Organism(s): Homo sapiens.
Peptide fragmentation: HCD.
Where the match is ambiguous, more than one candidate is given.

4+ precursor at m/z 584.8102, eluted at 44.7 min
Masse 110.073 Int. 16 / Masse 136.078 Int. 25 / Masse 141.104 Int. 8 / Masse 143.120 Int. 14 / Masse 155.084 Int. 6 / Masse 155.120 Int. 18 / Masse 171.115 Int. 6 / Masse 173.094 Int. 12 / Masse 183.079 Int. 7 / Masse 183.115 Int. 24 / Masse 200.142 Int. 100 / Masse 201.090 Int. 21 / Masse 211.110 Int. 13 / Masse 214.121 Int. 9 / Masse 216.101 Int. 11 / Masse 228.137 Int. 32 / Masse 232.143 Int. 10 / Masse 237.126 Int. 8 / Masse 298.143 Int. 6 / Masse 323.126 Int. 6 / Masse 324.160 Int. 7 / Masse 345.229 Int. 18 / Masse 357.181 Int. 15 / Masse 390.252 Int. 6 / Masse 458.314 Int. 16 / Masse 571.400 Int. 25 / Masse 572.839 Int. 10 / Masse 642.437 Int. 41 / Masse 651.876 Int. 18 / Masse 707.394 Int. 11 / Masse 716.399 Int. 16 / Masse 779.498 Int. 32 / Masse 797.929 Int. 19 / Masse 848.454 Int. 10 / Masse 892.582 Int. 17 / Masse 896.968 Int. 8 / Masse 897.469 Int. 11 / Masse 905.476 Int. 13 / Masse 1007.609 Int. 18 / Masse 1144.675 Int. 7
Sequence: NLEAVNTYEGTHDIHALILGR
Assignment confidence: 0.99
PTMs: none; Calculated monoisotopic mass: 2335.1921 Da; Precursor error: +8.4 ppm; Protein: Glutaryl-CoA dehydrogenase, mitochondrial (GCDH, Q92947); Protein positions: 406-426; Order not shown by the fragments: N1-L2, A4-V5, G10-T11, G20-R21
What each peak is: a2 at 200.142; y6 at 642.437; b2 at 228.137; y7 at 779.498; imm Y at 136.078; y5 at 571.400; internal EA at 201.090; y14++ at 797.929; y3 at 345.229; y12++ at 651.876; y9 at 1007.609; y8 at 892.582; y4 at 458.314; y13++ at 716.399; imm H at 110.073; b3 at 357.181; internal AV-CO at 143.120; y16++ at 905.476; b2-NH3 at 211.110; internal EA-CO at 173.094; internal NT at 216.101; y16-NH3++ isotope at 897.469; y13-H2O++ at 707.394; y2 at 232.143; y10++ at 572.839; y15++ at 848.454; internal VN at 214.121; y16-NH3++ at 896.968; internal EA-H2O at 183.079; y10 at 1144.675; internal AV at 171.115; y7++ at 390.252